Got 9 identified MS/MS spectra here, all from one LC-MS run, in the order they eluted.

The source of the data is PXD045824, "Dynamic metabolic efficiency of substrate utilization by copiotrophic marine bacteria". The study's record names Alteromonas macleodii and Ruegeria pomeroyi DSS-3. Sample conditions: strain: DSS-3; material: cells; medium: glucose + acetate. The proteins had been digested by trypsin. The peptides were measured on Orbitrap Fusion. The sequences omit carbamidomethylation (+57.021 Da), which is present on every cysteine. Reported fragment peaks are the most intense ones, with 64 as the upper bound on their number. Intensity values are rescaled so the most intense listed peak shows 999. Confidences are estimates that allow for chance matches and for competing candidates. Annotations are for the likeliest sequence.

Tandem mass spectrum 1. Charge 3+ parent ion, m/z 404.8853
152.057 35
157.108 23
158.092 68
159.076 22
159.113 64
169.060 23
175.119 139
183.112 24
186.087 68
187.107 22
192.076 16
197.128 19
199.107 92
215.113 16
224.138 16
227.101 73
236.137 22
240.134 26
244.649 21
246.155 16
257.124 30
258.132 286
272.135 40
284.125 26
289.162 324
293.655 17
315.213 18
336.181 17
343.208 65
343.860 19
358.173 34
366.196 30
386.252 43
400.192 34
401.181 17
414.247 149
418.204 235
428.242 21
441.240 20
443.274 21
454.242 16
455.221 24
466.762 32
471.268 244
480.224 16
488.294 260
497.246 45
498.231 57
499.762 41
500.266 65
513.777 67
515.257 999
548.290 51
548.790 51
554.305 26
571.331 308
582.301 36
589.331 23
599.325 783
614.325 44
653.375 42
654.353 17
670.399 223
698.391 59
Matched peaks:
mz,ion
175.119,y1 +R
289.162,y3 +GG
418.204,y4 +E
515.257,y5 +P
258.132,y5++
614.325,y6 +V
343.208,b3 +RSV
414.247,b4 +A
471.268,b5 +G
236.137,b5++
599.325,b6 +Q
698.391,b7 +V
157.108,y1-H2O
158.092,y1-NH3
215.113,y2-NH3
272.135,y3-NH3
400.192,y4-H2O
401.181,y4-NH3
497.246,y5-H2O
498.231,y5-NH3
454.242,b5-NH3
582.301,b6-NH3
315.213,a3
386.252,a4
443.274,a5
571.331,a6
670.399,a7
159.113,internal SV-CO
186.087,internal GQ
187.107,internal SV
197.128,internal VP
199.107,internal PE-CO
227.101,internal PE
257.124,internal AGQ
284.125,internal PEG
Peptide: RSVAGQVPEGGR, secure
Explained intensity: 81%

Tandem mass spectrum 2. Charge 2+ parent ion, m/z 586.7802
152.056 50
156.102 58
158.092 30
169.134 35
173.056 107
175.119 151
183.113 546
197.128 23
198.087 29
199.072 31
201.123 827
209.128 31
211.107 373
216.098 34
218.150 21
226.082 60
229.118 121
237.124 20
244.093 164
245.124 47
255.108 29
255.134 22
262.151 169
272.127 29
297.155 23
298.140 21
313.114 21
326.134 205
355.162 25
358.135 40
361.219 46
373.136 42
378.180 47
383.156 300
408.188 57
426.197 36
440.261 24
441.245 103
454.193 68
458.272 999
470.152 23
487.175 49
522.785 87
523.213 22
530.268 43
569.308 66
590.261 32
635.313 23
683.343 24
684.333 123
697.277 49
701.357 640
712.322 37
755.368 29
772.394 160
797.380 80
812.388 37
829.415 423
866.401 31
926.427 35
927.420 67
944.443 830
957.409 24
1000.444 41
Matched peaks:
mz,ion
175.119,y1 +R
262.151,y2 +S
361.219,y3 +V
458.272,y4 +P
701.357,y6 +NE
772.394,y7 +A
829.415,y8 +G
944.443,y9 +D
229.118,b2 +EV
158.092,y1-NH3
245.124,y2-NH3
440.261,y4-H2O
441.245,y4-NH3
569.308,y5-H2O
683.343,y6-H2O
684.333,y6-NH3
755.368,y7-NH3
812.388,y8-NH3
926.427,y9-H2O
927.420,y9-NH3
211.107,b2-H2O
326.134,b3-H2O
383.156,b4-H2O
454.193,b5-H2O
697.277,b7-H2O
201.123,a2
169.134,internal PV-CO
173.056,internal DG
197.128,internal PV
216.098,internal NE-CO
226.082,internal NE-H2O
244.093,internal NE
358.135,internal DGAN
Peptide: EVDGANEPVSR, secure
Explained intensity: 80%
Probably co-isolated: DRLAEPDCAK, 2+, precursor 587.78. Ions: y2 218.150, y3 378.180, y5 590.261, b7 797.380, b8 957.409

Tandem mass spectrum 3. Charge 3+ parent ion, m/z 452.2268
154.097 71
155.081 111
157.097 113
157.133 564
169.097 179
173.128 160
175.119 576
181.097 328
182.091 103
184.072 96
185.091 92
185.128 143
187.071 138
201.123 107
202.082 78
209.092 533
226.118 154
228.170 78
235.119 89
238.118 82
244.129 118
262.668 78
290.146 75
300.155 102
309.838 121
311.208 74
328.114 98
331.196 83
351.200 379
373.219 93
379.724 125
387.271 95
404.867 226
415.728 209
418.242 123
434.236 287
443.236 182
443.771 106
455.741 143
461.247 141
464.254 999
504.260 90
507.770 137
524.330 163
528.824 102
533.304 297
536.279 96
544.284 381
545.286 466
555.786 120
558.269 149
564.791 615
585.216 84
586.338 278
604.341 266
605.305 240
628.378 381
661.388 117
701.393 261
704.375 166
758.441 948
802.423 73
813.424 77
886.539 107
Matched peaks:
mz,ion
175.119,y1 +R
290.146,y2 +D
418.242,y3 +K
628.378,y5 +PL
558.269,y9++
404.867,y10+++ +P
434.236,y7-H2O++
Peptide: AAPDDEQPLKDR, probable; EPGGSPGAEEIRR, outside chance
Another sequence also explains some of the peaks.
Explained intensity: 14%
Probably co-isolated: ALDAVKPHHIVR, 3+, precursor 452.60. Ions: b2 185.128, b3 300.155, y3 387.271, y4 524.330, y5 661.388, y6 758.441, y7 886.539

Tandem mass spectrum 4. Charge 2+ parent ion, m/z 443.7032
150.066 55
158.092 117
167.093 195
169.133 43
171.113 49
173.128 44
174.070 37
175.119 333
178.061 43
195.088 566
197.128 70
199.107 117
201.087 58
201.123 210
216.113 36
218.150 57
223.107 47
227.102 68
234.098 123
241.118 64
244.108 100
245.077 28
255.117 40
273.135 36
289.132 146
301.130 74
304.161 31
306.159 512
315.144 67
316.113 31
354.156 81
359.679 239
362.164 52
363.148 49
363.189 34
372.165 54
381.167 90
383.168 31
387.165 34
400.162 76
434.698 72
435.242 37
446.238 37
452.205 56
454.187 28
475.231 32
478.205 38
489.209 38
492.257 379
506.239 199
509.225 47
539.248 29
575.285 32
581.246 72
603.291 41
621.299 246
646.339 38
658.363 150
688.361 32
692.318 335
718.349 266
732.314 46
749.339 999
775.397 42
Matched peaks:
mz,ion
175.119,y1 +R
306.159,y2 +M
506.239,y4 +AE
692.318,y5 +W
749.339,y6 +G
195.088,b2 +HG
381.167,b3 +W
452.205,b4 +A
581.246,b5 +E
158.092,y1-NH3
289.132,y2-NH3
489.209,y4-NH3
732.314,y6-NH3
167.093,a2
434.698,parent-H2O++
201.087,internal AE
216.113,internal GW-CO
244.108,internal GW
315.144,internal GWA
387.165,internal WAE
Peptide: HGWAEMR, secure
Explained intensity: 55%

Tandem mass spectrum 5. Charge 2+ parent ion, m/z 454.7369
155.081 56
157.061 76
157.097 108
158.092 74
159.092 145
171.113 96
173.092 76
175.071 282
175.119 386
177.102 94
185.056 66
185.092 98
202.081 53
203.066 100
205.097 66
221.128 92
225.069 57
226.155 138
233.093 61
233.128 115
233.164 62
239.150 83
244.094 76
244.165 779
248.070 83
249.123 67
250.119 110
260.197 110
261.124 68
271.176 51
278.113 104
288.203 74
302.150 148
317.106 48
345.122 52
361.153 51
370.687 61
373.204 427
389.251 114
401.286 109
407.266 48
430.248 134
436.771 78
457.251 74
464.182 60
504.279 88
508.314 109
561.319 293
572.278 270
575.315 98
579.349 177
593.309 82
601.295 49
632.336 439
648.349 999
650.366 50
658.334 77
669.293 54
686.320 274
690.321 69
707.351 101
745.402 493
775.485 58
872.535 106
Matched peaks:
mz,ion
175.119,y1 +R
288.203,y2 +L
401.286,y3 +I
561.319,y4 +C
648.349,y5 +S
745.402,y6 +P
373.204,y6++
261.124,b2 +YP
158.092,y1-NH3
271.176,y2-NH3
233.128,a2
345.122,internal PSC
361.153,internal SCI
Peptide: YPSCILR, secure
Explained intensity: 35%

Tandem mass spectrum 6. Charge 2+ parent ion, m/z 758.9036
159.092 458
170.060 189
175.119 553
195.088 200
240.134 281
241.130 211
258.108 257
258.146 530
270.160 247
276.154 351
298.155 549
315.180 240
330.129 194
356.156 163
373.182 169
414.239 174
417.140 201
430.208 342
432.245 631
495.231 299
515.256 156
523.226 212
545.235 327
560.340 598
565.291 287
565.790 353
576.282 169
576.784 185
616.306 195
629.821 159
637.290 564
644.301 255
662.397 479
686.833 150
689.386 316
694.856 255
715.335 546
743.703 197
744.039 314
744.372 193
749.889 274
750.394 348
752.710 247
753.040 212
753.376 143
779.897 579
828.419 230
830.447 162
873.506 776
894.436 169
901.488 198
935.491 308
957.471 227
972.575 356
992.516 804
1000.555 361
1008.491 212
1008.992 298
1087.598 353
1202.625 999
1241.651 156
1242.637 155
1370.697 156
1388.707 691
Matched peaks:
mz,ion
276.154,y2 +EK
432.245,y4 +GV
560.340,y5 +K
689.386,y6 +E
873.506,y8 +LA
972.575,y9 +V
1087.598,y10 +D
1202.625,y11 +D
1388.707,y12 +W
694.856,y12++
315.180,b2 +KW
430.208,b3 +D
545.235,b4 +D
644.301,b5 +V
828.419,b7 +LA
957.471,b8 +E
1241.651,b11 +KGV
1370.697,b12 +E
258.146,y2-H2O
414.239,y4-H2O
298.155,b2-NH3
616.306,a5
749.889,parent-H2O++
750.394,parent-NH3++
330.129,internal DDV
417.140,internal WDD
159.092,Imm-W
Peptide: KWDDVLAEKGVEK, secure
Explained intensity: 50%
Probably co-isolated: AADAGHGGTDGVALFR, 2+, precursor 757.87. Ions: y1 175.119, b3 258.108, b6 523.226, y6 662.397, y9 935.491, y10 992.516

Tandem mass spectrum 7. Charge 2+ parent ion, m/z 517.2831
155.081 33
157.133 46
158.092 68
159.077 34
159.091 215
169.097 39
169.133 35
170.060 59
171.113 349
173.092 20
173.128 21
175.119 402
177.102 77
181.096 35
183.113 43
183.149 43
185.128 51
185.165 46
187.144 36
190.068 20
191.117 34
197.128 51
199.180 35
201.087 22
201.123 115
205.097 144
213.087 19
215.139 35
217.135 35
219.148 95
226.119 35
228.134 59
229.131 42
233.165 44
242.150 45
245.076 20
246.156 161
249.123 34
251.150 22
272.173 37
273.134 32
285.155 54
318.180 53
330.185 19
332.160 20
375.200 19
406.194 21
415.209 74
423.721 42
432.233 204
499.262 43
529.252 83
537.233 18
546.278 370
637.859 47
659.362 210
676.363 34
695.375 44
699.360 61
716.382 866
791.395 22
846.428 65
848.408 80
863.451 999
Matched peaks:
mz,ion
175.119,y1 +R
246.156,y2 +A
432.233,y3 +W
546.278,y4 +N
659.362,y5 +L
330.185,y5++
716.382,y6 +G
863.451,y7 +F
171.113,b2 +AV
318.180,b3 +F
375.200,b4 +G
158.092,y1-NH3
229.131,y2-NH3
415.209,y3-NH3
529.252,y4-NH3
699.360,y6-NH3
846.428,y7-NH3
423.721,y7-NH3++
177.102,internal FG-CO
205.097,internal FG
228.134,internal LN
285.155,internal GLN
159.091,Imm-W
Peptide: AVFGLNWAR, secure
Explained intensity: 74%

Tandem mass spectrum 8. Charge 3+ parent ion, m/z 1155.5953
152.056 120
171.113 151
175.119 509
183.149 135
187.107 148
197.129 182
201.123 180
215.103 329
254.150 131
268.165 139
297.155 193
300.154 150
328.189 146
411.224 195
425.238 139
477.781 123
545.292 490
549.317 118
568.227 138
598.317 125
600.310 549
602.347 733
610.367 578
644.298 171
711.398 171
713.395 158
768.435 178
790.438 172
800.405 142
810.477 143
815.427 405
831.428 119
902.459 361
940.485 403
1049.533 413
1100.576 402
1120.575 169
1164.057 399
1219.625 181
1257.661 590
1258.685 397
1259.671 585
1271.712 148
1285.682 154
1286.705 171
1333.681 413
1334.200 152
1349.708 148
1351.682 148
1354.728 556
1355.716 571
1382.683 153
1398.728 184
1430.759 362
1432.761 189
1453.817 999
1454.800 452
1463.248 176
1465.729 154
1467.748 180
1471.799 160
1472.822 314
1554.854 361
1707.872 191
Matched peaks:
mz,ion
545.292,y5
815.427,y8 +GVN
902.459,y9 +S
1049.533,y10 +F
1120.575,y11 +A
1259.671,y25++
215.103,b2 +DV
328.189,b3 +L
800.405,b7
411.224,b4-H2O
1351.682,b12-NH3
187.107,a2
300.154,internal DLA
Peptide: DVLTLEEFPAPRPGPGEVLVDLAFSGVNPSDVK, probable
Explained intensity: 21%

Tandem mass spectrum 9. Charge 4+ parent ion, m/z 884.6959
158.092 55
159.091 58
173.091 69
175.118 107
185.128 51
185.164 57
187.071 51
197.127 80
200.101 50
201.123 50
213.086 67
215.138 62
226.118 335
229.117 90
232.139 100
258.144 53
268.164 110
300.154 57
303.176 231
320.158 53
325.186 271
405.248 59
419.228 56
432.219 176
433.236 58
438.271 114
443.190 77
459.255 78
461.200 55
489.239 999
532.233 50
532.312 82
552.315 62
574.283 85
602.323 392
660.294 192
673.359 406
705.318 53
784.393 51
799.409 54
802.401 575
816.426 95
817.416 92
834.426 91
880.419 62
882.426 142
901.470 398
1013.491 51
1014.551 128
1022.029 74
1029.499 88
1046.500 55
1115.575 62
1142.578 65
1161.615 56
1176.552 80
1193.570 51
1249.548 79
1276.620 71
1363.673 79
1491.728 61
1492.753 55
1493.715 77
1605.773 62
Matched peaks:
mz,ion
175.118,y1 +R
232.139,y2 +G
303.176,y3 +A
432.219,y4 +E
489.239,y5 +G
602.323,y6 +L
673.359,y7 +A
802.401,y8 +E
901.470,y9 +V
1014.551,y10 +L
1161.615,y11 +F
1363.673,y13 +SD
1491.728,y15 +GA
1605.773,y16 +N
1022.029,y20++
215.138,b2 +LT
433.236,b4 +AF
532.312,b5 +V
834.426,b8 +NST
1046.500,b10 +PD
1193.570,b11 +F
1493.715,b14 +TAQ
158.092,y1-NH3
784.393,y8-H2O
197.127,b2-H2O
268.164,b3-H2O
816.426,b8-H2O
817.416,b8-NH3
1029.499,b10-NH3
1176.552,b11-NH3
1276.620,b12-H2O
405.248,a4
173.091,internal TA
185.128,internal AL
187.071,internal GE
200.101,internal AQ
201.123,internal VE-CO
213.086,internal PD
226.118,internal QP
229.117,internal VE
300.154,internal VEA
320.158,internal TAF
325.186,internal PQV
419.228,internal TAFV
438.271,internal PQVI
461.200,internal TPDF
532.233,internal PDFTA
552.315,internal PQVIN
660.294,internal PDFTAQ
Peptide: LTAFVNSTPDFTAQPQVINGASDFLVEALGEAGR, secure
Explained intensity: 87%